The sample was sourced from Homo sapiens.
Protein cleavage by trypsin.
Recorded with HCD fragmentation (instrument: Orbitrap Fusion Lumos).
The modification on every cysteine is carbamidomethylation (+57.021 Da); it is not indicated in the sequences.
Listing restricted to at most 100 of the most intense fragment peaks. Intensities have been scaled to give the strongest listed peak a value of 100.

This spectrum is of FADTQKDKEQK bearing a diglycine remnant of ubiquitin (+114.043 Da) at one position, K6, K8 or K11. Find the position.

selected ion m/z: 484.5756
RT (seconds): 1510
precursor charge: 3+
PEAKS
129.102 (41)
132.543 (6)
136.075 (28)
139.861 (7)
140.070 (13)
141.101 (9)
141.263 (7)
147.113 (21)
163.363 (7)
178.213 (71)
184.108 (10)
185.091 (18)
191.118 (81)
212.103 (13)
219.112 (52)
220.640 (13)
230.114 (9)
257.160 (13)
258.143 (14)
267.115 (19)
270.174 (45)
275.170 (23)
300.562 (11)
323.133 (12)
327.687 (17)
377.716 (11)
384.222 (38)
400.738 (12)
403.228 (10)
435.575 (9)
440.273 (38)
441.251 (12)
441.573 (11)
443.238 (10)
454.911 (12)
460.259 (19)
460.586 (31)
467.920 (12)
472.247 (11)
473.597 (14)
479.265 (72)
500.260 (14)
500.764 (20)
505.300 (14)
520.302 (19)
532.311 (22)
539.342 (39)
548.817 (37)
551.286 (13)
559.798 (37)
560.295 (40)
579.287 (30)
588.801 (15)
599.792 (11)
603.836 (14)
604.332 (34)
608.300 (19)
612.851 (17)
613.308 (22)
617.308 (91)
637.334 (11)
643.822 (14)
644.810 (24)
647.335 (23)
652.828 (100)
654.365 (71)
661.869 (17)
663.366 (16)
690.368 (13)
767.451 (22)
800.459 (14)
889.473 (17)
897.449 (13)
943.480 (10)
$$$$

y4 at 532.311 and y5 at 647.335 will fit K6 but will not fit K8. y2 at 275.170, y4 at 532.311 and y5 at 647.335 will fit K6 but will not fit K11. Modification site K6, peptide FADTQK(gg)DKEQK.

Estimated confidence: 98%
Fragment annotation: y1 147.113; y2 275.170; y4 532.311; y5 647.335; y6 889.473; y8²⁺ 559.798; y9²⁺ 617.308; y10²⁺ 652.828; b2 219.112; y1-H2O 129.102; y2-H2O 257.160; y2-NH3 258.143; y7-H2O²⁺ 500.260; y7-NH3²⁺ 500.764; y8-NH3²⁺ 551.286; y9-H2O²⁺ 608.300; y10-H2O²⁺ 643.822; a2 191.118; y8²⁺ isotope 560.295